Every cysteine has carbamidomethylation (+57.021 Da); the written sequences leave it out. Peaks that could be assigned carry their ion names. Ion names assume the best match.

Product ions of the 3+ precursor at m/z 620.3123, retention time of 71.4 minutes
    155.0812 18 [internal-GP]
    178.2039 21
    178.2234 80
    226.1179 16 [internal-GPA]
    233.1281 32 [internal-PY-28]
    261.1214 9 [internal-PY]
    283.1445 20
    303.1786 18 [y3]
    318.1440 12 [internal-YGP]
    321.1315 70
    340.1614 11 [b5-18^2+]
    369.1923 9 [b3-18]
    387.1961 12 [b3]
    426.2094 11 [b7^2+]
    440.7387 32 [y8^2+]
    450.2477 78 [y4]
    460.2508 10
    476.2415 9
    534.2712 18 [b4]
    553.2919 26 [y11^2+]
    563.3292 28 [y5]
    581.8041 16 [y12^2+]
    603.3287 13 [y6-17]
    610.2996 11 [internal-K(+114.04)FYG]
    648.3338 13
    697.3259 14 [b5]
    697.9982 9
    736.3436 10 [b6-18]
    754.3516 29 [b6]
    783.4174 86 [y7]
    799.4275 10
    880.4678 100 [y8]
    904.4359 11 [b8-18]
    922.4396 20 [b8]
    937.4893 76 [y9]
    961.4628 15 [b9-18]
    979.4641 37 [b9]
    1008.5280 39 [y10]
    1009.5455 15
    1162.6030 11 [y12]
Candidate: GSK(+114.04)FYGPAGPYGIFAGR
Reliability: very strong
Formula: C87H123N23O23 | Precursor error: -0.6 ppm | Matched intensity: 76% | Cleavages seen: 11 of 16 | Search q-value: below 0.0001 | Species: Homo sapiens | Neutral mass: 1857.915 Da | Order not shown by the fragments: G1-K3, Y11-G12, A15-R17

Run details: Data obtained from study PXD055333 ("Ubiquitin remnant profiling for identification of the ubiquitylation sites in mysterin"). Organism of origin: Homo sapiens. Conditions of this sample: strain: HEK293T; material: cells; extract: K-ε-GG ubiquitin remnant peptide enrichment. Peptides were generated by digestion with trypsin. These are HCD spectra acquired on Orbitrap Fusion Lumos.